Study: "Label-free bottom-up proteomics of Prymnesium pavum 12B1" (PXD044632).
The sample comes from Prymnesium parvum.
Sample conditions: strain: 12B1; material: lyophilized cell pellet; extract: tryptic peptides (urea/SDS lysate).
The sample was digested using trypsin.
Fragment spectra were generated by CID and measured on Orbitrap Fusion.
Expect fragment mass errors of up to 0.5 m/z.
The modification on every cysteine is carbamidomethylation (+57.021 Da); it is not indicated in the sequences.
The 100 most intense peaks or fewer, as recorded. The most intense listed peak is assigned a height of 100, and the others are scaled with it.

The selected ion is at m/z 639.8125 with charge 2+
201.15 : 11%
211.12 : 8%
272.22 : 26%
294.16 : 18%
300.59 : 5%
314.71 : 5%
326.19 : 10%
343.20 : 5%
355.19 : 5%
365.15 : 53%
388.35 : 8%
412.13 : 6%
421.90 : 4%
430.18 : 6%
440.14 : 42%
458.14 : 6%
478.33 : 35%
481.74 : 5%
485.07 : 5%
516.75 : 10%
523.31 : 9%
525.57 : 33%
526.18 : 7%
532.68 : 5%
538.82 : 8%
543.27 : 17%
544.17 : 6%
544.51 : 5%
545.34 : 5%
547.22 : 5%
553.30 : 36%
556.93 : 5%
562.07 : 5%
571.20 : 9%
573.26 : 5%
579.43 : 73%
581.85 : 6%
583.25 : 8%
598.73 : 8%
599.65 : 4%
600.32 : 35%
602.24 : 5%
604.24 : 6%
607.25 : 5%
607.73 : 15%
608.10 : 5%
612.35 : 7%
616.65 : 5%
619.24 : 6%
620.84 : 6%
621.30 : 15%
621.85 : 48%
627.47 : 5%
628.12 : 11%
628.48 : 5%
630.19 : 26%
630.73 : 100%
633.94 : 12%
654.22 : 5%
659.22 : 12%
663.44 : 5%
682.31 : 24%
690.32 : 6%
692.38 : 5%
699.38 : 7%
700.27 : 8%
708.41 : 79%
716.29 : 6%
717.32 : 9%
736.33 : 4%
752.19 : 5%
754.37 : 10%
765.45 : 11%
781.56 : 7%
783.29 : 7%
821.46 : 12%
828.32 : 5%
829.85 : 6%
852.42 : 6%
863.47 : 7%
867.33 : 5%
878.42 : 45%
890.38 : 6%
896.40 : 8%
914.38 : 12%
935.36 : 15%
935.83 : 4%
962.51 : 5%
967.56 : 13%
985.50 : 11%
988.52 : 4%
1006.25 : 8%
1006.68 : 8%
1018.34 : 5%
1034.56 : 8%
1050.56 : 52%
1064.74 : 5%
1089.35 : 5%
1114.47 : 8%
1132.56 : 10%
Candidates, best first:
- EVDGGLETLAM[+15.9949]K (almost certain, 99%)
Modified residues: oxidation on M11
Formula: C53H91N13O21S
Calculated mass: 1277.6173 Da
Backbone bonds with an ion: 10 of 11
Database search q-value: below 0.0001
Source protein: Electron transfer flavoprotein subunit beta (AB1Y20_001528, A0AB34K805)
Position in protein: 176-187
Neutral mass: 1277.610 Da
Explained peaks: y2 294.16, y3 365.15, y4 478.33, y5 579.43, y6 708.41, y7 821.46, y8 878.42, y9 935.36, y10 1050.56, b5 458.14, b6 571.20, b7 700.27, b9 914.38, b10 985.50, b11 1132.56, y6-H2O 690.32, y10-H2O++ 516.75, b2-H2O 211.12, b3-H2O 326.19, b5-H2O 440.14, b6-H2O 553.30, b7-H2O 682.31, b8-H2O 783.29, b9-H2O 896.40, b10-H2O 967.56, b11-H2O 1114.47, a2 201.15, a5 430.18, a6 543.27, precursor-H2O++ 630.73